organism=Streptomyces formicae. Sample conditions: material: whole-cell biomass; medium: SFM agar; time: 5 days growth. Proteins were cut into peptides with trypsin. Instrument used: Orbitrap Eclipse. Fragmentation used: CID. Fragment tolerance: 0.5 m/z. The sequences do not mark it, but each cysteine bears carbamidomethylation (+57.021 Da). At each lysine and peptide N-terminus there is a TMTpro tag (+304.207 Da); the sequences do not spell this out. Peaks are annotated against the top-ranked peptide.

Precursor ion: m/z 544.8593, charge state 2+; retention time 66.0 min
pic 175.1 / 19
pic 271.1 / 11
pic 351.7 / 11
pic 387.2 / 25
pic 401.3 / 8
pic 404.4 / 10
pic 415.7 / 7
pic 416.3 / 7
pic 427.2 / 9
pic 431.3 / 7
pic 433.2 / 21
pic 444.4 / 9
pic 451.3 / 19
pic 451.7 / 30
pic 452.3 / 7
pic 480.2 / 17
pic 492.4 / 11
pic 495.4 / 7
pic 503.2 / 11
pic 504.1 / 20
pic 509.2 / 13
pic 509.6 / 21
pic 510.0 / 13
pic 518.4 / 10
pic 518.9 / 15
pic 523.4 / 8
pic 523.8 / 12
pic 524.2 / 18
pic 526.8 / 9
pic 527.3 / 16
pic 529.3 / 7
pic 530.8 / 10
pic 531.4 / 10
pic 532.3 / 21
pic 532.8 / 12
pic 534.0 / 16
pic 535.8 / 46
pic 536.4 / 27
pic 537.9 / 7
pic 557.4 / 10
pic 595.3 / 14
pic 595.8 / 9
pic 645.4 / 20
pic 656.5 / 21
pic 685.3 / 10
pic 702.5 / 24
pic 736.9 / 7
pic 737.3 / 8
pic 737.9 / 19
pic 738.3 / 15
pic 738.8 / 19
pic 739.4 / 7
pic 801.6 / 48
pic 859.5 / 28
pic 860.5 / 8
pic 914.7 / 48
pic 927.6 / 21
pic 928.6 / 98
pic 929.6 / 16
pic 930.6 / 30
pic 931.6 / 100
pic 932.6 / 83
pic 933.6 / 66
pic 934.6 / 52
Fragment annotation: 175.1: y1; 387.2: y3; 427.2: y4-NH3; 433.2: b1; 444.4: y4; 532.3: b2; 535.8: prec-H2O^2; 557.4: y5; 645.4: b3; 656.5: y6; 702.5: b4; 801.6: b5; 914.7: b6
Putative peptide: QVIGVLR
Match probability: 0.99
Chemical formula: C43[13C]7H90N12[15N]2O12 | Calculated monoisotopic mass: 1087.7038 Da | Mass error: +0.2 ppm | From protein: histidine kinase (KY5_6620, A0A291QJA7) | Residues: 268-274 | Taxon: Streptomyces formicae | Neutral mass: 1087.704 Da | Order not shown by the fragments: none